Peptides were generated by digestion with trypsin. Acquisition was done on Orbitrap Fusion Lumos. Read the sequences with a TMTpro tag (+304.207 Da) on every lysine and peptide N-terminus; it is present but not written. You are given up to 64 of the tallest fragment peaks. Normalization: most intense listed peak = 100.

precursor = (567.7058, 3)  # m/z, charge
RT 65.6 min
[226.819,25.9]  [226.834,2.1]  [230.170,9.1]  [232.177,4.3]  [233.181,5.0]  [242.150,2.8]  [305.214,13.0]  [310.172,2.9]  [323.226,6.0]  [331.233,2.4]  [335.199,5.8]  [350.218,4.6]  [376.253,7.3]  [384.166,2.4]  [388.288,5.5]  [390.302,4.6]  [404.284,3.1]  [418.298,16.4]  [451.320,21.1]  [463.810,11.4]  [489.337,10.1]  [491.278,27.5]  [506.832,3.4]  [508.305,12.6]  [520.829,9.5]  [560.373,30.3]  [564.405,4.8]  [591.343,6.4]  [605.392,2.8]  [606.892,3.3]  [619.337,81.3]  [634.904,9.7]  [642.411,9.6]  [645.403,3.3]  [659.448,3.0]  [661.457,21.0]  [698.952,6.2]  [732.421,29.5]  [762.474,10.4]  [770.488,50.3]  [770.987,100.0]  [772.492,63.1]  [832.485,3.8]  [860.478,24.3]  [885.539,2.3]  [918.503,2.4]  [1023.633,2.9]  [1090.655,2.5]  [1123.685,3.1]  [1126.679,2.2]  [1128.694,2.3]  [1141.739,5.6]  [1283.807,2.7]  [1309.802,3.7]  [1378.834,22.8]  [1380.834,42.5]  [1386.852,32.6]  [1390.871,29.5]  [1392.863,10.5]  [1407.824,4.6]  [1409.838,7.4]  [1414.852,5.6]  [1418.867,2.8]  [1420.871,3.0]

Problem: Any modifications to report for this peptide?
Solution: No, nothing to report.

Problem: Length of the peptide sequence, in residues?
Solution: Residue count: 10.

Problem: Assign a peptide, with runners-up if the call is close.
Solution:
#1 LAAPIRNPLK: 0.99

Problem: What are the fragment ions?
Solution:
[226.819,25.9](unknown)  [226.834,2.1](unknown)  [230.170,9.1](unknown)  [232.177,4.3](unknown)  [233.181,5.0](unknown)  [242.150,2.8](unknown)  [305.214,13.0](cleaved tag)  [310.172,2.9](unknown)  [323.226,6.0](unknown)  [331.233,2.4](y_3++)  [335.199,5.8](unknown)  [350.218,4.6](unknown)  [376.253,7.3](unknown)  [384.166,2.4](unknown)  [388.288,5.5](unknown)  [390.302,4.6](a_1)  [404.284,3.1](unknown)  [418.298,16.4](b_1)  [451.320,21.1](y_1)  [463.810,11.4](b_6++)  [489.337,10.1](b_2)  [491.278,27.5](unknown)  [506.832,3.4](unknown)  [508.305,12.6](unknown)  [520.829,9.5](b_7++)  [560.373,30.3](b_3)  [564.405,4.8](y_2)  [591.343,6.4](unknown)  [605.392,2.8](unknown)  [606.892,3.3](y_8++)  [619.337,81.3](unknown)  [634.904,9.7](unknown)  [642.411,9.6](y_9++)  [645.403,3.3](unknown)  [659.448,3.0](unknown)  [661.457,21.0](y_3)  [698.952,6.2](unknown)  [732.421,29.5](unknown)  [762.474,10.4](unknown)  [770.488,50.3](unknown)  [770.987,100.0](unknown)  [772.492,63.1](unknown)  [832.485,3.8](unknown)  [860.478,24.3](unknown)  [885.539,2.3](unknown)  [918.503,2.4](unknown)  [1023.633,2.9](b_7-NH3)  [1090.655,2.5](unknown)  [1123.685,3.1](unknown)  [1126.679,2.2](unknown)  [1128.694,2.3](unknown)  [1141.739,5.6](y_7)  [1283.807,2.7](y_9)  [1309.802,3.7](unknown)  [1378.834,22.8](unknown)  [1380.834,42.5](unknown)  [1386.852,32.6](unknown)  [1390.871,29.5](unknown)  [1392.863,10.5](unknown)  [1407.824,4.6](unknown)  [1409.838,7.4](unknown)  [1414.852,5.6](unknown)  [1418.867,2.8](unknown)  [1420.871,3.0](unknown)

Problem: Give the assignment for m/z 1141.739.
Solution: The annotation at m/z 1141.739 is y_7, which stands for the last 7 residues (PIRNPLK), charge 1+.

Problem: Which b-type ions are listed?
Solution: b1, b2, b3, b6 and b7.

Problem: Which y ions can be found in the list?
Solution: y1, y2, y3, y7, y8 and y9.

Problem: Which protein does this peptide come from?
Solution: Calcineurin-like phosphoesterase domain-containing protein (Bd0054, Q6MRM2), residues 271 to 280.